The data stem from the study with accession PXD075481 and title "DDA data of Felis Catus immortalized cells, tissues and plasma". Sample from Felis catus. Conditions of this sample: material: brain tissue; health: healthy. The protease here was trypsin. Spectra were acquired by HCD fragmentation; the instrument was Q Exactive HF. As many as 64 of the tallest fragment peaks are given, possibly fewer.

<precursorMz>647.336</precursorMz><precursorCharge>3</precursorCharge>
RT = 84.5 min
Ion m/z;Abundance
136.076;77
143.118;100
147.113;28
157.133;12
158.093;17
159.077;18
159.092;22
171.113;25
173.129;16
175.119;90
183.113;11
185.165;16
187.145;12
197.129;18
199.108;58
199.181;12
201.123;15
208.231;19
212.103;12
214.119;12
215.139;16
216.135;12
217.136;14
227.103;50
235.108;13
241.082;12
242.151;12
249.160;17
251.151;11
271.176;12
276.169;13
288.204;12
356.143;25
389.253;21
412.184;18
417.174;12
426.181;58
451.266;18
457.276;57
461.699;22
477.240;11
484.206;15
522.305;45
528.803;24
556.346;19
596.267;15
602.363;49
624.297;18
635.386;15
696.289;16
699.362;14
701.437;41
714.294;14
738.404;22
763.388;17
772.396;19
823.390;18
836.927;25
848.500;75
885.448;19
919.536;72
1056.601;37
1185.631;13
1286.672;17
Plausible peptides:
  GLPEEQTEHAFVNVLTR [99%]
Chemical formula: C85H134N24O28
Organism: Felis catus
Measured neutral mass: 1938.986 Da
Stretches of unproven order: G1-L2, E5-Q6, N13-V14
Fragment ions: a2+ at 143.118 | y1+ at 175.119 | y7+ at 848.500 | y8+ at 919.536 | internal-PE-CO at 199.108 | internal-PE at 227.103 | y5+ at 602.363 | y6+ at 701.437 | y9+ at 1056.601 | y14++ at 836.927 | b2+ at 171.113 | y9++ at 528.803 | y3+ at 389.253 | y13++ at 772.396 | y15++ at 885.448 | y8-H2O++ at 451.266 | internal-LT-H2O at 197.129 | y1-NH3+ at 158.093 | y11+ at 1286.672 | y13-H2O++ at 763.388 | internal-LT at 215.139 | internal-PEEQ at 484.206 | internal-PEEQTE at 714.294 | y12-NH3++ at 699.362 | y10+ at 1185.631 | y2+ at 276.169 | internal-VN at 214.119 | internal-LT-CO at 187.145